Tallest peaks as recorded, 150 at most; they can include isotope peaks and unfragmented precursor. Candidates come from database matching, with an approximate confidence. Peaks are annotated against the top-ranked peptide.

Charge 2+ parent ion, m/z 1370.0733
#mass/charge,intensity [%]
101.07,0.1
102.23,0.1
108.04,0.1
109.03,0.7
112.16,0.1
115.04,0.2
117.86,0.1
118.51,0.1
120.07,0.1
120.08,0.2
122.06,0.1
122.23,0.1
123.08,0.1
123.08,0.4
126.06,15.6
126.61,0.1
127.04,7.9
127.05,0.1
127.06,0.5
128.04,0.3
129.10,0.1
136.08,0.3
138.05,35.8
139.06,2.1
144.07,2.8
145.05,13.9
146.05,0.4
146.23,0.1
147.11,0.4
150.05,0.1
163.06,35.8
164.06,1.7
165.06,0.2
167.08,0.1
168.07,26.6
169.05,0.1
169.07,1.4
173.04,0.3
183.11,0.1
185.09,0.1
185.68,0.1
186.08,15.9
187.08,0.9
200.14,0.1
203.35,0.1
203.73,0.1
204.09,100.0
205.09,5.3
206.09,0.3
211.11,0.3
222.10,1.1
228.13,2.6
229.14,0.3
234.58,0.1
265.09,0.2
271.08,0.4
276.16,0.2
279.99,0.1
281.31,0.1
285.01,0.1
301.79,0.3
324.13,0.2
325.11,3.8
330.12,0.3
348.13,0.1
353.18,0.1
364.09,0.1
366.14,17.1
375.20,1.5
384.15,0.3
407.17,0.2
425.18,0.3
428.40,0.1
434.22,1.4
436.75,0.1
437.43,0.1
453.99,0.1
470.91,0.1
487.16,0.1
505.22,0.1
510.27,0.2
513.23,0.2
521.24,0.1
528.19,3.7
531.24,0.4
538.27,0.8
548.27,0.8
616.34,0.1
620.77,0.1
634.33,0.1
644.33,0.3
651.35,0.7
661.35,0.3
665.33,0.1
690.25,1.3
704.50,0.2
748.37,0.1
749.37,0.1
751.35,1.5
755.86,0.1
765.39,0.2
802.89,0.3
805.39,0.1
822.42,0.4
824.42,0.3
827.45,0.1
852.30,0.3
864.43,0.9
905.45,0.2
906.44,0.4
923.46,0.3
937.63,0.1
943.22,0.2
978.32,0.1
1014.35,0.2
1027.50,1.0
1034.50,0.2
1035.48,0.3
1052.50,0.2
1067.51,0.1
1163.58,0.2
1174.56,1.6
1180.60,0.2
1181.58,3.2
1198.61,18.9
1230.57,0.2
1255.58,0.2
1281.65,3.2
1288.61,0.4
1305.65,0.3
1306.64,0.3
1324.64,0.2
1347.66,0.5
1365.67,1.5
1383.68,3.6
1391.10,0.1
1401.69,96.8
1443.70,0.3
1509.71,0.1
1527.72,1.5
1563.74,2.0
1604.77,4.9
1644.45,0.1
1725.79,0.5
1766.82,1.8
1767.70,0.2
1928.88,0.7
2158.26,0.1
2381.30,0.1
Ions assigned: 434.22 y4+, 228.13 b2+ +IN, 375.20 b3+ +F, 129.10 y1-H2O+, 138.05 oxonium HexNAc fragment, 144.07 oxonium HexNAc fragment, 168.07 oxonium HexNAc-2H2O, 186.08 oxonium HexNAc-H2O, 204.09 oxonium HexNAc, 366.14 oxonium HexHexNAc, 528.19 oxonium Hex2HexNAc, 1198.61 Y0+, 1401.69 Y1+, 1604.77 Y2+, 1766.82 Y3+, 425.18 internal NFY, 538.27 internal NFYL, 139.06 oxonium HexNAc fragment isotope, 169.07 oxonium HexNAc-2H2O isotope, 187.08 oxonium HexNAc-H2O isotope, 205.09 oxonium HexNAc isotope, 206.09 oxonium HexNAc 2nd isotope, 229.14 b2+ isotope
Proposed peptides: {"INFYLN[+1540.5285]GTEK": 0.90}
Mods: an N-glycan of composition HexNAc2Hex7 on N6 | Formula: C113H179N15O62 | Calculated mass: 2738.1315 Da | Intensity explained: 73% | Bonds covered: 3 of 9 | Observed mass: 2738.132 Da | Order taken from the database: I1-N2, Y4-N6, G7-K10

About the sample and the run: The biological source of the sample is Nicotiana benthamiana. Recorded for this sample: material: leaf; extract: streptavidin-enriched biotinylated proteins; treatment: biotin labelling; method: Q Exactive HF, top7; pooled peak list. The proteins underwent trypsin digestion. Multiply charged fragments may be listed at their singly charged m/z, since the data were charge-deconvoluted.